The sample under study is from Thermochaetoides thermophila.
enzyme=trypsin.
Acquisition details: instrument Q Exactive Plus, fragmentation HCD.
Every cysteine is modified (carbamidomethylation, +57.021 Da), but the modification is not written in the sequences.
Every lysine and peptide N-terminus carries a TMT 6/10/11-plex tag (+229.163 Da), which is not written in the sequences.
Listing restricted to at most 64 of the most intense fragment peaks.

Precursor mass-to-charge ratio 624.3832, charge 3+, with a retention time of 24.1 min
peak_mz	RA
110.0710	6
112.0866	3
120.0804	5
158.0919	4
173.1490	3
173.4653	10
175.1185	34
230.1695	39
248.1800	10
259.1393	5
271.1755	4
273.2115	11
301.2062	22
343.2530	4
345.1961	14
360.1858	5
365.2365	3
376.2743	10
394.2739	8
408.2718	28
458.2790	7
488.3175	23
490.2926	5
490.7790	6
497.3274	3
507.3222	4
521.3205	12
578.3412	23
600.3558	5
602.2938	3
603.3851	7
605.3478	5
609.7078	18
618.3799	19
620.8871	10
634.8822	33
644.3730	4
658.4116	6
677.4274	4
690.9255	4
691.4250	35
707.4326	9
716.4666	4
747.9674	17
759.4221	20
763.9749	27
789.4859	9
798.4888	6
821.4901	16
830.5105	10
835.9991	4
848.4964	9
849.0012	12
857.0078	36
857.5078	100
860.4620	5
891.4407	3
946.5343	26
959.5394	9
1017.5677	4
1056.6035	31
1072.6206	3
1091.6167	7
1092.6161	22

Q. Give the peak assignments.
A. 112.0866 immonium R-NH3 | 158.0919 y1-NH3+ | 175.1185 y1+ | 230.1695 whole tag | 259.1393 y2-NH3+ | 345.1961 b1+ | 360.1858 y3-NH3+ | 408.2718 b3++ | 458.2790 b2+ | 490.2926 y4+ | 521.3205 b5++ | 578.3412 b6++ | 603.3851 y5+ | 618.3799 precursor-H2O+++ | 634.8822 b7++ | 691.4250 b8++ | 707.4326 y10++ | 716.4666 y6+ | 747.9674 b9++ | 763.9749 y11++ | 789.4859 b10-H2O++ | 798.4888 b10++ | 830.5105 y7+ | 959.5394 y8+ | 1056.6035 y9+

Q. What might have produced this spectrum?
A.
1) DLKPENLLLTTR - near certain
Probably mixed in: APVFDTVIR/2 at m/z 623.87, with 488.3175 y4+ | 497.3274 b3+ | 759.4221 b5+ | 946.5343 y8+ | 1072.6206 b8+